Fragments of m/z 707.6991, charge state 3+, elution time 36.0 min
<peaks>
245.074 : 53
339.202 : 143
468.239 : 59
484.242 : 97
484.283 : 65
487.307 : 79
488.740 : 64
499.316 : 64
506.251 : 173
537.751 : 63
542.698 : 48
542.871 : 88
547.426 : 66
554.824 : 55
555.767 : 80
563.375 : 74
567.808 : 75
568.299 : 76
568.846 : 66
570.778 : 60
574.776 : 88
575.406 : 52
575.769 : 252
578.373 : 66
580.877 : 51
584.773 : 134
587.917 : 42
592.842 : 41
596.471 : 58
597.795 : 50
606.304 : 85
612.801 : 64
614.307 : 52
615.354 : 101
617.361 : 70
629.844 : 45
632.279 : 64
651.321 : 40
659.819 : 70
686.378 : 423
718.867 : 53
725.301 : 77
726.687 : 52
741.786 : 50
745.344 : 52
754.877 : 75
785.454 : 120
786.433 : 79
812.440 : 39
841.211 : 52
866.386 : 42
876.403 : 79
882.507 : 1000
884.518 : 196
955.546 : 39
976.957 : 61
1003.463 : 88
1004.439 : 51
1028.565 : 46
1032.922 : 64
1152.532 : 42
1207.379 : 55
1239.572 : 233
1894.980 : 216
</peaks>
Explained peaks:
615.354	y5
686.378	y6
785.454	y7
882.507	y8
1894.980	y17
584.773	b10++
1239.572	b11
1003.463	b9-H2O
1004.439	b9-NH3
575.769	b10-H2O++
659.819	b12-H2O++
745.344	b14-NH3++
339.202	int(APVA)
Rank 1: EPPVNHSPYFAPVAEPTIR
Chance of being right: 90%
Lower-ranked matches: nothing close
Molecular formula: C98H145N25O28
Calculated mass: 2120.0691 Da
Mass error: +3.0 ppm
Bonds covered: 6 of 18
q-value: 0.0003
Precursor neutral mass: 2120.075 Da

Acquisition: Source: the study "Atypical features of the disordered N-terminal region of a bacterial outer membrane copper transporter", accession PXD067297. Species: Caulobacter vibrioides NA1000. Experimental condition: strain: NA1000; medium: PYE. Enzyme used for proteolysis: trypsin. Instrument for these spectra: timsTOF Pro.